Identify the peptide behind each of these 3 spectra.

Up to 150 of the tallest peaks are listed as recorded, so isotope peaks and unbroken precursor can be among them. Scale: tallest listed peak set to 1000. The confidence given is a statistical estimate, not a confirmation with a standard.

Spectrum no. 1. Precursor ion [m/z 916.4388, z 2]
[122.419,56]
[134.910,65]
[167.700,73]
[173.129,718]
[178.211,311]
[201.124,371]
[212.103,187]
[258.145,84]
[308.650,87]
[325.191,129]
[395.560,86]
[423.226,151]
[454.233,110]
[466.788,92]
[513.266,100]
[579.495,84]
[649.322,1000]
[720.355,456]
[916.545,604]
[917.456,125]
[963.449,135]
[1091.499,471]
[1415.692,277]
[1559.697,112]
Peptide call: TVESPNIENQAPEFEK
Confidence in the match: 90%
Modified residues: none
Share of listed intensity explained: 67%
Bond coverage: 6 of 15
Taxon: Trichoplusia ni
Observed mass: 1830.863 Da
Annotated peaks:
423.226 → y3
649.322 → y5
720.355 → y6
1091.499 → y9
1415.692 → y12
201.124 → b2
258.145 → y2-H2O
173.129 → a2
212.103 → PN internal
325.191 → PNI internal
454.233 → PNIE internal

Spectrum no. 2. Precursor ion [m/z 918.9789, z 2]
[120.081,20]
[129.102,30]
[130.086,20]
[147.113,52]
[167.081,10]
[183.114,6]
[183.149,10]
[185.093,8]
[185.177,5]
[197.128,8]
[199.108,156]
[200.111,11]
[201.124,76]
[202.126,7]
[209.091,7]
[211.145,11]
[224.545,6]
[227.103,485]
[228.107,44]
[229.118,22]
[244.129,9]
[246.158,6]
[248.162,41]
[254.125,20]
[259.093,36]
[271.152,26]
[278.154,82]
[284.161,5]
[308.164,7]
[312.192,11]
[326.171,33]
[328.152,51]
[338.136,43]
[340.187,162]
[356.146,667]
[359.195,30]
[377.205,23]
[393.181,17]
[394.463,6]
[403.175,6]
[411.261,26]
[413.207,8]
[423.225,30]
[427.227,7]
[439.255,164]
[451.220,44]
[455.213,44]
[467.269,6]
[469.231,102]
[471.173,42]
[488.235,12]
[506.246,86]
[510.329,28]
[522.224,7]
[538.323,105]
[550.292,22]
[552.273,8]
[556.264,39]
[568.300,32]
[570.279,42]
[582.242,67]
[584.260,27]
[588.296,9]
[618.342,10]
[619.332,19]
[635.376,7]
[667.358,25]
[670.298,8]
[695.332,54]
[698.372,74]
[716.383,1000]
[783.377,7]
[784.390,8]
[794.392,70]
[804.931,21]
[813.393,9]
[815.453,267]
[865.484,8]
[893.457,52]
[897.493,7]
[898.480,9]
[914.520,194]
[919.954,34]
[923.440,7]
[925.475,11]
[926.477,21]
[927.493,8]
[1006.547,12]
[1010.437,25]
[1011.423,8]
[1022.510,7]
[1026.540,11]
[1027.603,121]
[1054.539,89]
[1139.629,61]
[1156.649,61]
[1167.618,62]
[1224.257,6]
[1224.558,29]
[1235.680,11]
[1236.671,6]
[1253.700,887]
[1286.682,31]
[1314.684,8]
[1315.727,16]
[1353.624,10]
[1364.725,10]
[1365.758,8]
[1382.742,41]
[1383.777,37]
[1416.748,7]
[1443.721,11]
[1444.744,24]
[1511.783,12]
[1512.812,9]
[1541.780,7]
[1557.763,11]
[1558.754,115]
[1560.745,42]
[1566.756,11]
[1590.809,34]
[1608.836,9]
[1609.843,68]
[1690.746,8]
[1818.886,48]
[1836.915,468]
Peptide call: DLPEEPEIVVPIEETK
Confidence in the match: 99%
Modified residues: none
Share of listed intensity explained: 72%
Bond coverage: 14 of 15
Taxon: Trichoplusia ni
Observed mass: 1835.943 Da
Annotated peaks:
147.113 → y1
248.162 → y2
377.205 → y3
506.246 → y4
619.332 → y5
716.383 → y6
815.453 → y7
914.520 → y8
1027.603 → y9
1156.649 → y10
1253.700 → y11
1382.742 → y12
1511.783 → y13
1608.836 → y14
804.931 → y14²⁺
229.118 → b2
326.171 → b3
455.213 → b4
584.260 → b5
923.440 → b8
1022.510 → b9
129.102 → y1-H2O
130.086 → y1-NH3
359.195 → y3-H2O
488.235 → y4-H2O
698.372 → y6-H2O
897.493 → y8-NH3
1139.629 → y10-NH3
1235.680 → y11-H2O
618.342 → y11-H2O²⁺
1364.725 → y12-H2O
308.164 → b3-H2O
201.124 → a2
556.264 → a5
183.149 → LP-CO internal
197.128 → VP internal
199.108 → PE-CO internal
209.091 → PE-H2O internal
211.145 → LP internal
227.103 → PE internal
259.093 → EE internal
338.136 → PEE-H2O internal
340.187 → LPE internal
356.146 → PEE internal
439.255 → PEIV internal
469.231 → LPEE internal
538.323 → PEIVV internal
570.279 → PIEET internal
582.242 → PEEPE internal
635.376 → PEIVVP internal
200.111 → PE-CO internal+i
202.126 → a2+i
228.107 → PE internal+i

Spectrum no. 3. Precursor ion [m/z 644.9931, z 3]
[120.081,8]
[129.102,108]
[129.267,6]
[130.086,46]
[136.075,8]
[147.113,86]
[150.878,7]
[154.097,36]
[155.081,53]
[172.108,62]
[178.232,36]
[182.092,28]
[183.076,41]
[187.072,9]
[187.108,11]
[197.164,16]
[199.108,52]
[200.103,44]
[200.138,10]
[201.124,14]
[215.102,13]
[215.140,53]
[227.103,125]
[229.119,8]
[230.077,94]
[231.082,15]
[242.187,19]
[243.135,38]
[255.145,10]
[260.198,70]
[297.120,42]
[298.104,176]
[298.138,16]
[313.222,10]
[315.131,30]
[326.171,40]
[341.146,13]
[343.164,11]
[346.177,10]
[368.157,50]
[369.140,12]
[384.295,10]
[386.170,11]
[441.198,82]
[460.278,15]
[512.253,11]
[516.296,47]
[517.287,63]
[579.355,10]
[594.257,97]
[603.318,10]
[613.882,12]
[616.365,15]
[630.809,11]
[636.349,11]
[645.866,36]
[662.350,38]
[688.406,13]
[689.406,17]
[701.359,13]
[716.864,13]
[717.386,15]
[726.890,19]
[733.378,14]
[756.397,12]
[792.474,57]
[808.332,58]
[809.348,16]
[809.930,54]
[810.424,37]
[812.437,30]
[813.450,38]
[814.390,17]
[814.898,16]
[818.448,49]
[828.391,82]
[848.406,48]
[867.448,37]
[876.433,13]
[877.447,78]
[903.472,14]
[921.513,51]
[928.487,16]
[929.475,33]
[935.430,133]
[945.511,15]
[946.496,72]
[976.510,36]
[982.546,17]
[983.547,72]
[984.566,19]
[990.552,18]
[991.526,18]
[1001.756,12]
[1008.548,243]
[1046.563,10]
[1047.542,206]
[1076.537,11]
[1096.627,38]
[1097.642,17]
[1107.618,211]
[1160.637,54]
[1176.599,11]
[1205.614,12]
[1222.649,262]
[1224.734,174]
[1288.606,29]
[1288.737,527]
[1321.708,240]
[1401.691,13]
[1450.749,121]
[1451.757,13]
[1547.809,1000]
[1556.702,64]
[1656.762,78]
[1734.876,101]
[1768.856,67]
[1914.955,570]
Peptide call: QADAPEVDVSEGRYGVLK
Confidence in the match: 99%
Modified residues: none
Share of listed intensity explained: 54%
Bond coverage: 13 of 17
Observed mass: 1931.957 Da
Annotated peaks:
147.113 → y1
260.198 → y2
579.355 → y5
792.474 → y7
921.513 → y8
1008.548 → y9
1107.618 → y10
1222.649 → y11
1321.708 → y12
1450.749 → y13
1547.809 → y14
809.930 → y15²⁺
867.448 → y16²⁺
200.103 → b2
315.131 → b3
386.170 → b4
129.102 → y1-H2O
130.086 → y1-NH3
242.187 → y2-H2O
990.552 → y9-H2O
991.526 → y9-NH3
1205.614 → y11-NH3
603.318 → y11-NH3²⁺
182.092 → b2-H2O
183.076 → b2-NH3
297.120 → b3-H2O
298.104 → b3-NH3
368.157 → b4-H2O
369.140 → b4-NH3
594.257 → b6-H2O
1556.702 → b15-H2O
1656.762 → b16-NH3
828.391 → b16-H2O²⁺
1768.856 → b17-H2O
172.108 → a2
187.072 → AD internal
187.108 → VS internal
199.108 → PE-CO internal
201.124 → EV-CO internal
215.102 → VD internal
227.103 → PE internal
229.119 → EV internal
298.138 → APE internal
326.171 → PEV internal
441.198 → PEVD internal
136.075 → imm. Y
1451.757 → y13+i

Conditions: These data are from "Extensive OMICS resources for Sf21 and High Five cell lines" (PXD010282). The study's record names Spodoptera frugiperda and Trichoplusia ni. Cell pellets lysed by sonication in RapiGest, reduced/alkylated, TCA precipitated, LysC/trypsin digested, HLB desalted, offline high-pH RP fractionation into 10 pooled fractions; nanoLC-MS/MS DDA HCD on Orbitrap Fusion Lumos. Digestion protease: trypsin. These are deconvoluted peaks, so an ion of higher charge, the precursor included, can appear at its 1+ m/z.